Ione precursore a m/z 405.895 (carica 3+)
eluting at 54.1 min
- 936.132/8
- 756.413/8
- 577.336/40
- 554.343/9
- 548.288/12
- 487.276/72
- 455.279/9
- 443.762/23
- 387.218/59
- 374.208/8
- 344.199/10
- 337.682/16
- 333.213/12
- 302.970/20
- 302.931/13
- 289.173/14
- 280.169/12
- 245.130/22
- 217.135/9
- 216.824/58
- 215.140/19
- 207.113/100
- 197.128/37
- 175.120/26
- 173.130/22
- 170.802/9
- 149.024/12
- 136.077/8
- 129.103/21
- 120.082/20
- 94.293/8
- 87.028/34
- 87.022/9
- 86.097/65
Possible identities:
1. ELSLVDRLDR: high, 99%
Modifications: none
Formula: C51H90N16O18
Monoisotopic mass: 1214.6619 Da
Source protein: Centrosome-associated protein ALMS1 (ALMS1, Q8TCU4)
Position in protein: 3622-3631
Observed mass: 1214.663 Da
Residues the ladder does not order: E1-L2, R7-D9
Matched peaks:
- 936.132/8 none
- 756.413/8 y6-NH3
- 577.336/40 none
- 554.343/9 none
- 548.288/12 none
- 487.276/72 y8++
- 455.279/9 none
- 443.762/23 y7++
- 387.218/59 y6++
- 374.208/8 none
- 344.199/10 none
- 337.682/16 y5++
- 333.213/12 none
- 302.970/20 none
- 302.931/13 none
- 289.173/14 none
- 280.169/12 y4++
- 245.130/22 none
- 217.135/9 none
- 216.824/58 none
- 215.140/19 a2
- 207.113/100 none
- 197.128/37 none
- 175.120/26 y1
- 173.130/22 none
- 170.802/9 none
- 149.024/12 none
- 136.077/8 none
- 129.103/21 none
- 120.082/20 none
- 94.293/8 none
- 87.028/34 none
- 87.022/9 none
- 86.097/65 immonium L/I

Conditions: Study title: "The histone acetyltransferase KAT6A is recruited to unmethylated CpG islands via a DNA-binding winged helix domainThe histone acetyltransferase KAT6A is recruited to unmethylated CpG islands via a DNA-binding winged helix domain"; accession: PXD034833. Material from Homo sapiens was analysed. Affinity purification–mass spectrometry to identify interaction partners of the histone acetyltransferase KAT6A. FLAG-HA-tagged wild-type KAT6A, a winged helix WH1 KQ-AA DNA-binding mutant and a FLAG-HA-GFP control were stably expressed in HEK293 cells and immunoprecipitated, in biological triplicates. Sample details: strain: HEK293; material: cells; extract: FLAG immunoprecipitation. Proteolysis was carried out with trypsin. The instrument in this experiment was Q Exactive HF; ions were fragmented by HCD.